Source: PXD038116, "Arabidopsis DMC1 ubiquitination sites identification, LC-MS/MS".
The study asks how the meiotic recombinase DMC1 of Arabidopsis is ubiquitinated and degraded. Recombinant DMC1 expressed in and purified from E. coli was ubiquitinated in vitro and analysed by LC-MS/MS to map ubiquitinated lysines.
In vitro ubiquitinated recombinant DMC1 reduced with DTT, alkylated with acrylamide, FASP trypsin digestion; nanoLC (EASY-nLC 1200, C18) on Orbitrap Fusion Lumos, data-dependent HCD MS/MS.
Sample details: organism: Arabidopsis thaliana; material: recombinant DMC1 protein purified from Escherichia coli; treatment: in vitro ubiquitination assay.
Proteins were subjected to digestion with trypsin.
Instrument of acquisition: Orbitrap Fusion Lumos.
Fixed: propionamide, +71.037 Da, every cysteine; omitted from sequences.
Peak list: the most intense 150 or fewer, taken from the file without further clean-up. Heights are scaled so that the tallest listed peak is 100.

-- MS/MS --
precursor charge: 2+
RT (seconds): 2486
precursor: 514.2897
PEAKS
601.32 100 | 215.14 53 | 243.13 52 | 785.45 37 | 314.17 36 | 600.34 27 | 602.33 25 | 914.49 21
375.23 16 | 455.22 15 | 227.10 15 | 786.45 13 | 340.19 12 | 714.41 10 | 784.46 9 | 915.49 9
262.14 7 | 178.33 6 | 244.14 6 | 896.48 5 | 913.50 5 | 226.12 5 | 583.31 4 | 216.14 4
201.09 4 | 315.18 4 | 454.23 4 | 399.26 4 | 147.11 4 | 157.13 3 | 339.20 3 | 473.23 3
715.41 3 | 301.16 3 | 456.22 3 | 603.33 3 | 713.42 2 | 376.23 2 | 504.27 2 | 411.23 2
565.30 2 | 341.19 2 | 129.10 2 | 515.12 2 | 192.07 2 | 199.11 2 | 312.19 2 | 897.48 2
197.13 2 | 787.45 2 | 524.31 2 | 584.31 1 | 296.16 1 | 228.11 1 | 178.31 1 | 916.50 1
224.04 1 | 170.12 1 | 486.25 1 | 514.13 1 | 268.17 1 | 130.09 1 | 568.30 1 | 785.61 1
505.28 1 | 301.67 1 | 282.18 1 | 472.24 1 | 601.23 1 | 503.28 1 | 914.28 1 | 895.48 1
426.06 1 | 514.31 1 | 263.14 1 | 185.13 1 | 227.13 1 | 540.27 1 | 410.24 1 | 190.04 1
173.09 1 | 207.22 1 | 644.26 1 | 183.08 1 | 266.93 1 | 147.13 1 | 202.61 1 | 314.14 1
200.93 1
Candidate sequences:
* LEAPIEVEK | 0.75
* something unlisted | 0.25
Precursor neutral mass: 1026.565 Da
Identified fragments:
a2+	215.14
b2+	243.13
y7+	785.45
b3+	314.17
y8+	914.49
y3+	375.23
y7+ 13C	786.45
internal PIE	340.19
y6+	714.41
y8+ 13C	915.49
b2+ 13C	244.14
y8-H2O+	896.48
a2+ 13C	216.14
internal EA	201.09
b3+ 13C	315.18
y1+	147.11
y6+ 13C	715.41
y3+ 13C	376.23
y4+	504.27
b4+	411.23
internal PIE 13C	341.19
y1-H2O+	129.10
y8-H2O+ 13C	897.48
y7+ 13C2	787.45
b5+	524.31
b3-H2O+	296.16
y8+ 13C2	916.50
y4-H2O+	486.25
y1-NH3+	130.09
internal PIEVE	568.30
y4+ 13C	505.28
internal API	282.18
internal EA-CO	173.09
internal EA-H2O	183.08
Probably mixed in: IEAIPQIDK [z=2] - y2+ 262.14, y4+ 503.28, y5+ 600.34, y6+ 713.42, y7+ 784.46, y8+ 913.50